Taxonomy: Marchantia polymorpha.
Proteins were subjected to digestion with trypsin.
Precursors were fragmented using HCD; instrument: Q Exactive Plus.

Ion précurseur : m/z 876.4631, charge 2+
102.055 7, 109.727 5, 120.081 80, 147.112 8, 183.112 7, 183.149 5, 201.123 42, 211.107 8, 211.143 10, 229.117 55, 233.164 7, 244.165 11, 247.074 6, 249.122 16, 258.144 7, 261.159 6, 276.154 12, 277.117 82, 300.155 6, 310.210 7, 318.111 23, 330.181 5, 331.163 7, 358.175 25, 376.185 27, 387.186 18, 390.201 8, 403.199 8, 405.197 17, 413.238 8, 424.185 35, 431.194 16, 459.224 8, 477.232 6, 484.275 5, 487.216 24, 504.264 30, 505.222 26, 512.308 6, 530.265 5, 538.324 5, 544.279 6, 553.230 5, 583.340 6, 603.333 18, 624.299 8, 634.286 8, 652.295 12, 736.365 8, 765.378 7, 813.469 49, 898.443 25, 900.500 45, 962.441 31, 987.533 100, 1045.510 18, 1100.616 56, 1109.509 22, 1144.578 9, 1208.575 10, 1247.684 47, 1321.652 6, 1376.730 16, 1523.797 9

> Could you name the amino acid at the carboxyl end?
Lysine, symbol K.

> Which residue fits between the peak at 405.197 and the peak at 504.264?
Delta = 99.067; match: valine (V) (residue mass 99.068).

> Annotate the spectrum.
m/z 147.112: y1
m/z 276.154: y2
m/z 405.197: y3
m/z 504.264: y4
m/z 603.333: y5
m/z 813.469: y7
m/z 900.500: y8
m/z 987.533: y9
m/z 1100.616: y10
m/z 1247.684: y11
m/z 1376.730: y12
m/z 1523.797: y13
m/z 229.117: b2
m/z 376.185: b3
m/z 505.222: b4
m/z 652.295: b5
m/z 765.378: b6
m/z 258.144: y2-H2O
m/z 387.186: y3-H2O
m/z 211.107: b2-H2O
m/z 358.175: b3-H2O
m/z 487.216: b4-H2O
m/z 634.286: b5-H2O
m/z 102.055: a1
m/z 201.123: a2
m/z 477.232: a4
m/z 624.299: a5
m/z 183.149: int. PI-CO
m/z 211.143: int. PI
m/z 233.164: int. FL-CO
m/z 249.122: int. FE-CO
m/z 261.159: int. FL
m/z 277.117: int. FE
m/z 310.210: int. PIV
m/z 390.201: int. EFL
m/z 424.185: int. FEF
m/z 538.324: int. PIVVE
m/z 120.081: imm F

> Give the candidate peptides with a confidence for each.
EVFEFLSSPIVVEEK, probability 99%

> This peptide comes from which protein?
ATP synthase delta chain, chloroplastic (AXG93_1356s1050, A0A176WST2), residues 284 to 298 (not unique: other genes encoding it, 1).

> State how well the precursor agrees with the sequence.
The error is +5.0 ppm, given a calculated m/z of 876.4587.

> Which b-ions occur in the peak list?
b2, b3, b4, b5 and b6.